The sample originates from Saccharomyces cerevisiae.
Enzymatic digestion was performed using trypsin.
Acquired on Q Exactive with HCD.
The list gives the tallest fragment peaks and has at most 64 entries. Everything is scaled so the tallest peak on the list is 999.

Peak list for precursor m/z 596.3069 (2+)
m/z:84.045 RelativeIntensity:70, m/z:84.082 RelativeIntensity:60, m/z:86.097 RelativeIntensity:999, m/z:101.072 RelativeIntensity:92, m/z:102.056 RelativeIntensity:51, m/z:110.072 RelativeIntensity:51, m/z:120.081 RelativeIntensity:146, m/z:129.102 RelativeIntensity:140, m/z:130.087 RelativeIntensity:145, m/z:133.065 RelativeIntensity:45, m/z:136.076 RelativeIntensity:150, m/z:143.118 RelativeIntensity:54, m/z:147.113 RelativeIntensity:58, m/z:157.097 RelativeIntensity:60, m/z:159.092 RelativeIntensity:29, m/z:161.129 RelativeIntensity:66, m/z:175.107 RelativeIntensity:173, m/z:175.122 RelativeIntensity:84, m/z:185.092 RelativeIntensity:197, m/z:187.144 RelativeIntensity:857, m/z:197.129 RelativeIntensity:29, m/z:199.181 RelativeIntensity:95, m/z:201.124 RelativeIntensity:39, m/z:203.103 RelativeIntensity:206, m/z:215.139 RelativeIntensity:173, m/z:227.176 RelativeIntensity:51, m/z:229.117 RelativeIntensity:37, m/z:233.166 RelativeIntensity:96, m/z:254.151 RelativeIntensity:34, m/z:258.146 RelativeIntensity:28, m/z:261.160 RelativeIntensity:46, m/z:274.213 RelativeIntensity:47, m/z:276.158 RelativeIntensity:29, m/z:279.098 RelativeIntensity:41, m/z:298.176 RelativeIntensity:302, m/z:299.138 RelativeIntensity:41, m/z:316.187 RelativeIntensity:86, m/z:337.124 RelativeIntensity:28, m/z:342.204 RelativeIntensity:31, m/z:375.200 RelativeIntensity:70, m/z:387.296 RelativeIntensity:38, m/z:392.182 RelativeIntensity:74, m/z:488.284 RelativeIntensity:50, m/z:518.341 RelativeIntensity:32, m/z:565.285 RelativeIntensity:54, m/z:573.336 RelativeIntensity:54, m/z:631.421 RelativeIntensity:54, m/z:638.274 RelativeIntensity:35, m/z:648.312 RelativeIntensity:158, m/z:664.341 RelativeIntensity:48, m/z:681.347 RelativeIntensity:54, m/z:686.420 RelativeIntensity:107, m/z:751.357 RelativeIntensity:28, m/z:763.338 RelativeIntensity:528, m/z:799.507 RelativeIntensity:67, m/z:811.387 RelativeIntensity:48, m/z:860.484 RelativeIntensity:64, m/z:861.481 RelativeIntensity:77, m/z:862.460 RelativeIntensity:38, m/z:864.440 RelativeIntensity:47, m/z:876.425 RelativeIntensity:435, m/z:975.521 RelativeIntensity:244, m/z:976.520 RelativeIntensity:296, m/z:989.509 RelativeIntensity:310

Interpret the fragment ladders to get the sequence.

Precursor (2+) at m/z 596.3069: neutral mass 1190.599 Da.

The y series goes from the C-terminus, and its starting value is water plus a proton (19.018):
y1 175.122: +156.104 = R
y3 375.200: +200.078 = possibly A + E
y4 488.284: +113.084 = L/I
y5 648.312: +160.028 = C(+57.02)
y6 763.338: +115.026 = D
y7 876.425: +113.087 = L/I
y8 989.509: +113.084 = L/I
The gap from the last y ion to the whole peptide (MH+) is 202.10, which corresponds to possibly A + M, or T + T

b series from the N-terminal end, starting value H+ (1.007):
b2 203.103: +202.096 = possibly A + M, or T + T
b3 316.187: +113.084 = L/I

From these steps alone: {202.096}LLDC(+57.02)L{200.078}R. Leu and Ile weigh the same, so both are written L.

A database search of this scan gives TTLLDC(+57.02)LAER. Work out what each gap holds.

202.096 Da is TT, whose residues add up to 202.095.
200.078 Da is AE, whose residues add up to 200.080.
Its calculated mass is 1190.597 Da, and the precursor gives 1190.599.

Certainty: almost certain, 99%
Peaks accounted for: 84.045 [imm. E-H2O], 86.097 [imm. L/I], 102.056 [imm. E], 175.107 [a2], 175.122 [y1], 185.092 [b2-H2O], 187.144 [TL-CO internal], 197.129 [TL-H2O internal], 199.181 [LL-CO internal], 201.124 [LD-CO internal], 203.103 [b2], 215.139 [TL internal], 227.176 [LL internal], 229.117 [LD internal], 298.176 [b3-H2O], 316.187 [b3], 342.204 [LLD internal], 375.200 [y3], 488.284 [y4], 648.312 [y5], 763.338 [y6], 876.425 [y7], 989.509 [y8]